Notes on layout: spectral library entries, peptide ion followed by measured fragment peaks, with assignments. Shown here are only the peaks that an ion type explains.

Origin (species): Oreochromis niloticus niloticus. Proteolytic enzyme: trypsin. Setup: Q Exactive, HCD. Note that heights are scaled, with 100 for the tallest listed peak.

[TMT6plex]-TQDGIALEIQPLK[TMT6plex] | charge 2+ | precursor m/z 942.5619
101.071=7 (immonium Q); 230.170=100 (tag ion); 331.218=3 (b1); 376.275=50 (y1);
459.278=7 (b2); 574.303=22 (b3); 586.412=31 (y3); 631.325=3 (b4);
697.444=3 (y4-NH3); 714.473=6 (y4); 716.414=7 (a5); 744.407=9 (b5);
815.447=12 (b6); 928.523=3 (b7); 934.051=6 (precursor-NH3++); 1057.571=11 (b8);
1170.651=8 (b9); 1298.707=8 (b10)
Estimated confidence: high

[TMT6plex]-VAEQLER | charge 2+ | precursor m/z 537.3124
101.072=12 (immonium Q); 102.055=23 (immonium E); 112.087=12 (immonium R-NH3); 158.093=21 (y1-NH3);
175.119=100 (y1); 230.171=73 (tag ion); 287.135=6 (y2-NH3); 301.244=12 (a1);
329.146=5 (int. AEQ); 329.239=20 (b1); 400.276=14 (b2); 529.319=26 (b3);
545.306=10 (y4); 629.385=6 (a4); 657.379=36 (b4); 745.386=16 (y6);
770.462=16 (b5); 899.509=13 (b6)
Estimated confidence: high

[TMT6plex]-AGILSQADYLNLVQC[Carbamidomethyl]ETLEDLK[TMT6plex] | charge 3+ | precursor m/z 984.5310
101.071=9 (immonium Q); 136.076=100 (immonium Y); 198.087=5 (int. SQ-H2O); 200.139=11 (int. LN-CO);
216.097=8 (int. SQ); 228.134=24 (int. LN); 230.170=32 (tag ion); 251.102=6 (int. DY-CO);
272.069=13 (int. C[Carbamidomethyl]E-H2O); 279.097=6 (int. DY); 289.096=7 (int. QC[Carbamidomethyl]); 290.080=6 (int. C[Carbamidomethyl]E);
301.207=4 (b1); 315.129=5 (int. QAD); 341.218=7 (int. LNL); 350.134=5 (int. ADY);
358.228=8 (b2); 373.117=10 (int. C[Carbamidomethyl]ET-H2O); 376.275=65 (y1); 391.127=7 (int. C[Carbamidomethyl]ET);
391.198=5 (int. YLN); 402.161=9 (int. SQAD); 443.317=7 (a3); 471.312=30 (b3);
489.359=62 (y2); 584.396=44 (b4); 604.386=37 (y3); 653.417=4 (b5-H2O);
671.428=15 (b5); 715.419=5 (y4-H2O); 733.429=41 (y4); 781.476=5 (b6-H2O);
799.486=19 (b6); 846.512=21 (y5); 870.523=16 (b7); 947.559=19 (y6);
1076.602=13 (y7); 1148.613=31 (b9); 1236.632=17 (y8); 1261.698=17 (b10);
1346.682=6 (y9-H2O); 1347.663=10 (y9-NH3); 1364.692=14 (y9); 1375.741=17 (b11);
1463.758=8 (y10); 1488.823=8 (b12); 1587.893=7 (b13)
Estimated confidence: high

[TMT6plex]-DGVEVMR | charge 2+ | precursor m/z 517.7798
102.056=36 (immonium E); 104.053=11 (immonium M); 112.087=9 (immonium R-NH3); 158.093=16 (y1-NH3);
175.119=46 (y1); 230.171=100 (tag ion); 289.133=7 (y2-NH3); 345.198=7 (b1);
405.229=6 (y3); 501.289=6 (b3); 630.331=21 (b4); 690.363=14 (y6);
701.404=5 (a5); 729.398=11 (b5)
Estimated confidence: fairly high